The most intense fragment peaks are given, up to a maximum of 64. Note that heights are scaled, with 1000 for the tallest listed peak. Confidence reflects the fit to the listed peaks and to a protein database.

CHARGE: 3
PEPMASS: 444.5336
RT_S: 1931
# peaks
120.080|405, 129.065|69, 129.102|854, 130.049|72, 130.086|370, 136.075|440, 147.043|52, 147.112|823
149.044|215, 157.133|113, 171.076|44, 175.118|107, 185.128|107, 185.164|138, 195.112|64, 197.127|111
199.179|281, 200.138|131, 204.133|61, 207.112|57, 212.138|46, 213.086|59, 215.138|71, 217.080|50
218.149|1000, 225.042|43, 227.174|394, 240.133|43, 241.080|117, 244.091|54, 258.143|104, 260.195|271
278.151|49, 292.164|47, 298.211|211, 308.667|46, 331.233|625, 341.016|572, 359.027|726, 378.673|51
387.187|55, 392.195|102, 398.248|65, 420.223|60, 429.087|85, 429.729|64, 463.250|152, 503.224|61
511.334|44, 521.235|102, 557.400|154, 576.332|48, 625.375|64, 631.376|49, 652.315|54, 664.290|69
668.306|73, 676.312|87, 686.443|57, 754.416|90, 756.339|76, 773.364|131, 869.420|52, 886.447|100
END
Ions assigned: y1+ (147.112) | y2+ (278.151) | y3+ (392.195) | y4+ (521.235) | y5+ (668.306) | b2+ (292.164) | b3+ (420.223) | b5+ (664.290) | y1-H2O+ (129.102) | y1-NH3+ (130.086) | y4-H2O+ (503.224) | imm. F (120.080) | imm. Y (136.075)
Proposed peptides: {"KYQEDFENMK": 0.99}
Modifications: none
Chemical formula: C58H86N14O20S
Calculated monoisotopic mass: 1330.5864 Da
Precursor mass error: -5.5 ppm
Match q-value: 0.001
Probable second peptide in the scan: KKEEEELIALK, charge 3, m/z 443.92; its peaks: y2+ (260.195) | y3+ (331.233) | y5+ (557.400) | y6+ (686.443) | b6+ (773.364) | b7+ (886.447)

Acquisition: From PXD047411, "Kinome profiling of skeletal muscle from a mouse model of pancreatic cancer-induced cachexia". Sample organism: Mus musculus. Sample details: strain: C57BL/6J; material: quadriceps muscle; extract: multiplexed kinase inhibitor bead enrichment. The peptides result from digestion with trypsin. How were the spectra acquired? On Q Exactive HF, using HCD.